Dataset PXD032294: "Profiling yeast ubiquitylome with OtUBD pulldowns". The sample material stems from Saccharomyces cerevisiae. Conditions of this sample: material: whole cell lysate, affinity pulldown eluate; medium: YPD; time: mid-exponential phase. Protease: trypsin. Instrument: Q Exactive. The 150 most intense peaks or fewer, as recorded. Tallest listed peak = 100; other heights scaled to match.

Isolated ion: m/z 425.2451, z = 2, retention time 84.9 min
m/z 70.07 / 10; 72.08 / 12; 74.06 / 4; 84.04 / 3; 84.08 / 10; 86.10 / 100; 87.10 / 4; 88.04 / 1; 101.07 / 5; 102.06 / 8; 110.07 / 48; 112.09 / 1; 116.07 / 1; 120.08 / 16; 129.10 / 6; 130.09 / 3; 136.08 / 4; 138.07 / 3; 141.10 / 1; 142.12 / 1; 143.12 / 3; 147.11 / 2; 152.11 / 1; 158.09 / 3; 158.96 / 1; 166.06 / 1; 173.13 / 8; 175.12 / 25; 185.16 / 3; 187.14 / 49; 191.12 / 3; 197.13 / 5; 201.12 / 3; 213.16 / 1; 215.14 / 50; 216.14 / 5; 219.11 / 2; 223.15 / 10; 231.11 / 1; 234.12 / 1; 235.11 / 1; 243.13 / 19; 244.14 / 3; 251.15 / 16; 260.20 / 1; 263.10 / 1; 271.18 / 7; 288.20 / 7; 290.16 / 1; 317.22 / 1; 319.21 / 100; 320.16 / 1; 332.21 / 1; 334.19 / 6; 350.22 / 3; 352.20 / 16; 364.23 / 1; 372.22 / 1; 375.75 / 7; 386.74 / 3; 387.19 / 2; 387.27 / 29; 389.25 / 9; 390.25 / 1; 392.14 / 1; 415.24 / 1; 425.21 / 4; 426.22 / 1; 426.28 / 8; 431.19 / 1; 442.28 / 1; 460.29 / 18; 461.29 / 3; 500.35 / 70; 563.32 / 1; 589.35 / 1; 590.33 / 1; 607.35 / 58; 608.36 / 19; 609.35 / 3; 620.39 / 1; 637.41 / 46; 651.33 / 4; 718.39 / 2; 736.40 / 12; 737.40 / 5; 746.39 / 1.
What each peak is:
m/z 86.10: L/I immonium
m/z 607.35: y5
m/z 215.14: a2
m/z 175.12: y1
m/z 608.36: y5 M+1
m/z 243.13: b2
m/z 460.29: y4
m/z 120.08: F immonium
m/z 736.40: y6
m/z 389.25: y3
m/z 102.06: E immonium
m/z 288.20: y2
m/z 271.18: y2-NH3
m/z 216.14: a2 M+1
m/z 737.40: y6 M+1
m/z 87.10: L/I immonium M+1
m/z 74.06: T immonium
m/z 84.04: E-H2O immonium
m/z 158.09: y1-NH3
m/z 461.29: y4 M+1
m/z 244.14: b2 M+1
m/z 718.39: y6-H2O
m/z 320.16: internal FAT
m/z 372.22: y3-NH3
m/z 589.35: y5-H2O
m/z 590.33: y5-NH3
m/z 112.09: R-NH3 immonium
m/z 442.28: y4-H2O
m/z 390.25: y3 M+1
Peptide matches:
* LEFATIR - 0.99
Modifications: none
Molecular formula: C39H64N10O11
Precursor error: +0.1 ppm
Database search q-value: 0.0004
Protein match: Proteasome subunit alpha type-3 (PRE9, P23638)
Protein positions: 211-217
Organism: Saccharomyces cerevisiae
Measured neutral mass: 848.476 Da